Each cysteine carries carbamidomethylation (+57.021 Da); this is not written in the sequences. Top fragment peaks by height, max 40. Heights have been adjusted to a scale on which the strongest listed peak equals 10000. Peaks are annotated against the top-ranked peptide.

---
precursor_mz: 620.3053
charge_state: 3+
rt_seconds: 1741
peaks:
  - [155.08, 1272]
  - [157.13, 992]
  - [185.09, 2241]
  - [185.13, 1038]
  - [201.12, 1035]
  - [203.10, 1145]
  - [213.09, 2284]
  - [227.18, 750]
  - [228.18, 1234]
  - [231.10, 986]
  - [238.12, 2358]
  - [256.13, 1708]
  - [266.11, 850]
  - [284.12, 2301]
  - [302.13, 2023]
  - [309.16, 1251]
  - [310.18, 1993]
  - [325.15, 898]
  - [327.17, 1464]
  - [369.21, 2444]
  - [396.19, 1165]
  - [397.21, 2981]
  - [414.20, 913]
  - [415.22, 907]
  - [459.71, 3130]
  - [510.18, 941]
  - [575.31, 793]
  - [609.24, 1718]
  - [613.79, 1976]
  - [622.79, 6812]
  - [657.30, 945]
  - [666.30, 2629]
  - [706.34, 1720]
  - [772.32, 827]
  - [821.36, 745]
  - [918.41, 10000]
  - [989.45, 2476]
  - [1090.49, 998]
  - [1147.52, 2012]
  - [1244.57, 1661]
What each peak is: 310.18 y(2) | 706.34 y(5) | 821.36 y(6) | 918.41 y(7) | 459.71 y(7)^2+ | 989.45 y(8) | 1090.49 y(9) | 1147.52 y(10) | 1244.57 y(11) | 622.79 y(11)^2+ | 666.30 y(12)^2+ | 231.10 b(2) | 302.13 b(3) | 415.22 b(4) | 613.79 y(11)-18^2+ | 657.30 y(12)-18^2+ | 213.09 b(2)-18 | 284.12 b(3)-18 | 397.21 b(4)-18 | 203.10 a(2) | 155.08 internal PG | 157.13 internal AL-28 | 185.09 internal SP | 185.13 internal AL | 201.12 internal LS | 227.18 internal LL | 238.12 internal PGT-18 | 256.13 internal PGT | 327.17 internal PGTA | 510.18 internal PDCH | 609.24 internal PDCHV
Rank 1: ETALLSPGTAPDCHVYK [0.99]
Calculated monoisotopic mass: 1857.8931 Da; Mass error: +0.5 ppm; Matched intensity: 86%; Backbone bonds with an ion: 12 of 16; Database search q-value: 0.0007; Protein match: Kazal-like domain-containing protein (LOC102149479, A0A9L0S0X5); Termini: one end was not made by the enzyme; Order not shown by the fragments: E1-T2, C13-V15, Y16-K17

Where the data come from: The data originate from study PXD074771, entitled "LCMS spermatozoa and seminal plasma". The material is from Equus caballus. Sample details: material: seminal plasma. Enzymatic digestion was performed using trypsin. Which instrument and fragmentation? Q Exactive HF and HCD.